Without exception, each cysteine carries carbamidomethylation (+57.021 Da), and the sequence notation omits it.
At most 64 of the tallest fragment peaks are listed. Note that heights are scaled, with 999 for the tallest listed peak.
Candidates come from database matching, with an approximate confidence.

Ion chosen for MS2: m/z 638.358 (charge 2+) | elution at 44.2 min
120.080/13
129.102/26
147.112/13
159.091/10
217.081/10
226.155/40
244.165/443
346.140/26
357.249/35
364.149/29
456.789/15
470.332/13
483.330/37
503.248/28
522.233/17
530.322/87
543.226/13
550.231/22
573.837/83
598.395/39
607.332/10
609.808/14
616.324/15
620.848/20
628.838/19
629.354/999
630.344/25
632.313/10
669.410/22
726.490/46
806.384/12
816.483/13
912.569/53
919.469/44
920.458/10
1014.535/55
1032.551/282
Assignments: 147.112 [y1 +K], 244.165 [y2 +P], 357.249 [y3 +L], 470.332 [y4 +L], 598.395 [y5 +Q], 726.490 [y6 +K], 912.569 [y7 +W], 456.789 [y7^2], 530.322 [y8^2 +F], 573.837 [y9^2 +S], 217.081 [b2 +ES], 364.149 [b3 +F], 550.231 [b4 +W], 806.384 [b6 +KQ], 919.469 [b7 +L], 1032.551 [b8 +L], 129.102 [y1-H2O], 226.155 [y2-H2O], 346.140 [b3-H2O], 1014.535 [b8-H2O], 522.233 [a4], 629.354 [parent-H2O^2], 483.330 [int. KQLL], 120.080 [imm. F], 159.091 [imm. W]
Peptide: ESFWKQLLPK
Assignment confidence: secure
Modifications: none; Chemical formula: C62H94N14O15; Theoretical neutral mass: 1274.7023 Da; Backbone bonds with an ion: 9 of 9

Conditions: The sample: run type: standard. The data were collected using HCD fragmentation. No biological sample was used; the peptides were synthesised.